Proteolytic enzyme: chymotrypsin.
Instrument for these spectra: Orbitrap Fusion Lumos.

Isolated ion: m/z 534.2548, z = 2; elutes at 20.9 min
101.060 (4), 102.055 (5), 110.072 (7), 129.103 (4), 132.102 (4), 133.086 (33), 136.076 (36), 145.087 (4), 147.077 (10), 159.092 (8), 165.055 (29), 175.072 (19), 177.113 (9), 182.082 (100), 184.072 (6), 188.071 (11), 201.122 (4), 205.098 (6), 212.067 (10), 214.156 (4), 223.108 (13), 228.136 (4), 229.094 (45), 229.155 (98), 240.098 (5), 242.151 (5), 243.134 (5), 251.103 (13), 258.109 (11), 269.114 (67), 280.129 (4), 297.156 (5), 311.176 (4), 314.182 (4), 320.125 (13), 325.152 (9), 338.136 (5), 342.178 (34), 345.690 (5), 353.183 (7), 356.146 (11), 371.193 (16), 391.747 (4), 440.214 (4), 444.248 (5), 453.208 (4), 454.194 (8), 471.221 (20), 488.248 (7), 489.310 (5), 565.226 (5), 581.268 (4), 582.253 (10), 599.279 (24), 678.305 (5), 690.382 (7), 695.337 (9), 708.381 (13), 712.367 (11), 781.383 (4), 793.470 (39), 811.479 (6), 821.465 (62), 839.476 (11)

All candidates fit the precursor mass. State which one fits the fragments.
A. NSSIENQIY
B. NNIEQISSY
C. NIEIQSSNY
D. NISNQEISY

B = NNIEQISSY.

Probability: 99%
Fragment matches: 102.055 immonium E, 136.076 immonium Y, 147.077 internal-SS-CO, 175.072 internal-SS, 182.082 y1, 212.067 b2-NH3, 214.156 internal-QI-CO, 228.136 internal-NI, 229.094 b2, 240.098 internal-EQ-H2O, 242.151 internal-QI, 243.134 internal-IE, 251.103 y2-H2O, 258.109 internal-EQ, 269.114 y2, 314.182 a3, 325.152 b3-NH3, 338.136 y3-H2O, 342.178 b3, 353.183 internal-IEQ-H2O, 356.146 y3, 371.193 internal-IEQ, 453.208 b4-H2O, 454.194 b4-NH3, 471.221 b4, 581.268 b5-H2O, 582.253 b5-NH3, 599.279 b5, 695.337 b6-NH3, 712.367 b6, 781.383 b7-H2O